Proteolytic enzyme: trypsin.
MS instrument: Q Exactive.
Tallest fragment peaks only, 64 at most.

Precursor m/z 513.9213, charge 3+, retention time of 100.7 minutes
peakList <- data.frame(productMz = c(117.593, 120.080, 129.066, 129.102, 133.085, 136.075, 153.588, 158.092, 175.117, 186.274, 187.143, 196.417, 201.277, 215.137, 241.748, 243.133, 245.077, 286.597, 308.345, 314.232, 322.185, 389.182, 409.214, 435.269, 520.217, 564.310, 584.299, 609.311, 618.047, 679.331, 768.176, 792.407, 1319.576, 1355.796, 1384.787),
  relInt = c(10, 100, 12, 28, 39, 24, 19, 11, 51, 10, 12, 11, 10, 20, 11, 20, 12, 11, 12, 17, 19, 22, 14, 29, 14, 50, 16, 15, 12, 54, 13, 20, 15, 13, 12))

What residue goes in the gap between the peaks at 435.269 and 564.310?
A difference of 129.041 is observed; it matches glutamate (E), residue mass 129.043.

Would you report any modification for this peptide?
No reportable modification.

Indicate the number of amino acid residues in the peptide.
The peptide is 13 residues long.

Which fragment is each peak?
120.080	Imm-F
158.092	y1-NH3
175.117	y1
215.137	int. EL-CO
243.133	int. EL
245.077	int. DE
322.185	y2
389.182	b4
435.269	y3
520.217	b5
564.310	y4
679.331	y5

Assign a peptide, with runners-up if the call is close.
MGVTMVELDELFR - near certain

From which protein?
D-3-phosphoglycerate dehydrogenase (serA, A0A0K2GHQ9), residues 184 to 196.

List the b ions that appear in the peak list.
b4 and b5.